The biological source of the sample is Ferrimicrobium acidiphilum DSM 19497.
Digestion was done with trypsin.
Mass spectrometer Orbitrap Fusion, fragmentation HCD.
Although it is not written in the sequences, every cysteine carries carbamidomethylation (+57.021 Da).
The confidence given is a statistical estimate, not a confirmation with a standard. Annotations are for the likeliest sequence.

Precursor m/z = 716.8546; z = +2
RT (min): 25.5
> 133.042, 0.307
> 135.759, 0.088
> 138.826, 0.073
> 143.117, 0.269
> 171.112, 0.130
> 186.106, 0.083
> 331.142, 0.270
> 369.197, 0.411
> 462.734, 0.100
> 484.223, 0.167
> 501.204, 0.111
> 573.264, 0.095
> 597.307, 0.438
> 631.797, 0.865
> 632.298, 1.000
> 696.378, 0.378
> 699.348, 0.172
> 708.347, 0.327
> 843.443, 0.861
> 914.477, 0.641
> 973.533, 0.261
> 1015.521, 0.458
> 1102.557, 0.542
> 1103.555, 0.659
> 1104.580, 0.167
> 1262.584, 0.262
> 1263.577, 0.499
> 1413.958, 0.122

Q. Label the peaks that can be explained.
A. 632.298 is y11++ isotope, 631.797 is y11++, 843.443 is y7, 1103.555 is y10 isotope, 914.477 is y8, 1102.557 is y10, 1015.521 is y9, 597.307 is y5, 369.197 is y3, 696.378 is y6, 133.042 is imm(C(cam)), 331.142 is b3, 143.117 is a2, 1262.584 is y11, 484.223 is y4, 171.112 is b2, 501.204 is b5-H2O

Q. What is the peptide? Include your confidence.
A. {"AVCSTAFVLDHGR": "very high, 99%"}

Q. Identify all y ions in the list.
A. y3, y4, y5, y6, y7, y8, y9, y10 and y11.